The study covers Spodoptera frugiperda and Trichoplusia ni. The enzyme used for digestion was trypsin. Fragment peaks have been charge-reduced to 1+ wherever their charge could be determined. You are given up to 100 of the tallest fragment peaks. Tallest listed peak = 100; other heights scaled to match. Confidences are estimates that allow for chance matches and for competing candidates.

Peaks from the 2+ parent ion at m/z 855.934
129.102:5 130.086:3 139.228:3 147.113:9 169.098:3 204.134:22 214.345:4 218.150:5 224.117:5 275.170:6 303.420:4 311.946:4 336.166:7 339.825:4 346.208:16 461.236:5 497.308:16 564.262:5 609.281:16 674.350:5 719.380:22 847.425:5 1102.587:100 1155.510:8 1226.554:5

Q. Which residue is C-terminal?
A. Lysine, i.e. K.

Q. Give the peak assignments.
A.
147.113 y1
204.134 y2
275.170 y3
346.208 y4
461.236 y5
674.350 y8
1102.587 y12
719.380 y15++
609.281 b5
129.102 y1-H2O
130.086 y1-NH3
847.425 p-NH3++
169.098 int(PA)
336.166 int(PTH)

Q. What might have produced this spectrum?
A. WSPTHPALFAAADAAGK
Confidence in the match: near certain

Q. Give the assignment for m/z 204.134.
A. The ion y2 accounts for m/z 204.134: the last 2 residues (GK), charge 1+.

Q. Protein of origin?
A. Cytoplasmic dynein 1 intermediate chain isoform X1 (LOC113501446, A0A7E5WDY2, Trichoplusia ni), residues 566 to 582.